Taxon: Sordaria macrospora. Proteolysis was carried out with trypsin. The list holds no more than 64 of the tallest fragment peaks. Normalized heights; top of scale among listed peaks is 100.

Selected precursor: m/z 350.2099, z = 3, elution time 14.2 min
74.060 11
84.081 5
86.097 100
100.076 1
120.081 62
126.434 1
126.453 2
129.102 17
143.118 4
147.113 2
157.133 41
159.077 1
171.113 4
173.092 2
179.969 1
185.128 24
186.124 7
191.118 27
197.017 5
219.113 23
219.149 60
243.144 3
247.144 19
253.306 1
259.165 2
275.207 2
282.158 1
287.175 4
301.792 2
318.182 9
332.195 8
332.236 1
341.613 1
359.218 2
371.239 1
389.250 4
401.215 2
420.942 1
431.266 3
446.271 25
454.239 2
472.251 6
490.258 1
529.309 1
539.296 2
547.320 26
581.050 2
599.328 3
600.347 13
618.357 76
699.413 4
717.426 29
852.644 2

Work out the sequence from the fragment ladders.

The precursor m/z of 350.2099 at charge 3+ translates to a neutral mass of 1047.608 Da.

The y ladder begins at 19.018 (water plus a proton) and is read from the C-terminus:
y1 147.113: +128.095 = K
y2 275.207: +128.094 = K
y(n) 389.250: +114.043 = a gap consistent with N, or G + G
y(n) 446.271: +57.021 = G
y(n) 547.320: +101.049 = T
y(n) 618.357: +71.037 = A
y(n) 717.426: +99.069 = V
From the last y ion up to MH+: 331.19 = a stretch of undetermined residues

From the N-terminus, the b series, with one proton (1.007) as its origin:
b2 185.128: +184.121 = a gap, perhaps A + L/I
b3 332.195: +147.067 = F
b4 431.266: +99.071 = V

Sequence with mass gaps: {184.121}FVATG{114.043}KK.

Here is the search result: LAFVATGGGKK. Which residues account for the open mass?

Gap 184.121 -> LA (184.121)
Gap 114.043 -> GG (114.043)
Peptide mass: 1047.608 Da (calculated).

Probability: 0.99
Explained peaks: 147.113 [y1], 74.060 [y1++], 275.207 [y2], 389.250 [y4], 446.271 [y5], 547.320 [y6], 618.357 [y7], 717.426 [y8], 359.218 [y8++], 185.128 [b2], 332.195 [b3], 431.266 [b4], 129.102 [y1-H2O], 371.239 [y4-H2O], 529.309 [y6-H2O], 600.347 [y7-H2O], 699.413 [y8-H2O], 157.133 [a2], 143.118 [int. VA-CO], 159.077 [int. TG], 171.113 [int. VA], 173.092 [int. AT], 186.124 [int. GK], 191.118 [int. AF-CO], 219.113 [int. AF], 219.149 [int. FV-CO], 243.144 [int. GGK], 247.144 [int. FV], 318.182 [int. AFV], 84.081 [immonium K-NH3], 86.097 [immonium L/I], 120.081 [immonium F]